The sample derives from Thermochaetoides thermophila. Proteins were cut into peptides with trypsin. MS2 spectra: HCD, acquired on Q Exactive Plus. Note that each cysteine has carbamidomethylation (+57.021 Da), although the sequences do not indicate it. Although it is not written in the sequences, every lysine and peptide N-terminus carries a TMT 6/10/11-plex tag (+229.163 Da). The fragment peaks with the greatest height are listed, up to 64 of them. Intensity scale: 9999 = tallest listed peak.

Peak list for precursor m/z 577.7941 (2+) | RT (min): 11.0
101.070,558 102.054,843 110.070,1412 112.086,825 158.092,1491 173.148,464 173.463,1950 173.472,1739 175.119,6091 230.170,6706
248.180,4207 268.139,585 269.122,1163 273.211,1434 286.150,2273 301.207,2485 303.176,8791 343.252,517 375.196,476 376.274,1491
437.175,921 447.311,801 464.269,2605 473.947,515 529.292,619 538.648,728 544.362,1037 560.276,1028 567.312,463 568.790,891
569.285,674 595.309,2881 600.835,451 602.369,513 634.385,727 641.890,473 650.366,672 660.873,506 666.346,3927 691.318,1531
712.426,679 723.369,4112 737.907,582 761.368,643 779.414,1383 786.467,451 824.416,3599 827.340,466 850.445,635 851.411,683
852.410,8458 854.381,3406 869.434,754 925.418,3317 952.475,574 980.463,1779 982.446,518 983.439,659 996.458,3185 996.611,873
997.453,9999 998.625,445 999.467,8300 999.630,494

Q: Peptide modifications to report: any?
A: Negative.

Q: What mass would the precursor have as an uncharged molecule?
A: 1153.574 Da, from (m/z − 1.00728) × 2.

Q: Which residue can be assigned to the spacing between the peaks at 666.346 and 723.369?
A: The step is 57.023; glycine (G) has residue mass 57.021 and matches it.

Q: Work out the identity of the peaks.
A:
- y1, 175.119
- y2, 303.176
- y5, 560.276
- y6, 691.318
- y7, 854.381
- b1, 301.207
- b2, 464.269
- b3, 595.309
- b4, 666.346
- b5, 723.369
- b6, 852.410
- b7, 980.463
- y1-NH3, 158.092
- y2-NH3, 286.150
- a1, 273.211
- a3, 567.312
- a6, 824.416
- a7, 952.475
- p-H2O²⁺, 568.790
- p-NH3²⁺, 569.285
- Q immonium, 101.070
- E immonium, 102.054
- R-NH3 immonium, 112.086
- whole tag, 230.170

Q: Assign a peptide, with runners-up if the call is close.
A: AYMAGEQR [confident]
Another precursor seems to contribute: YVSAEAER, charge 2, m/z 577.31; its peaks: y3 375.196, b4 650.366, b5 779.414, b6 850.445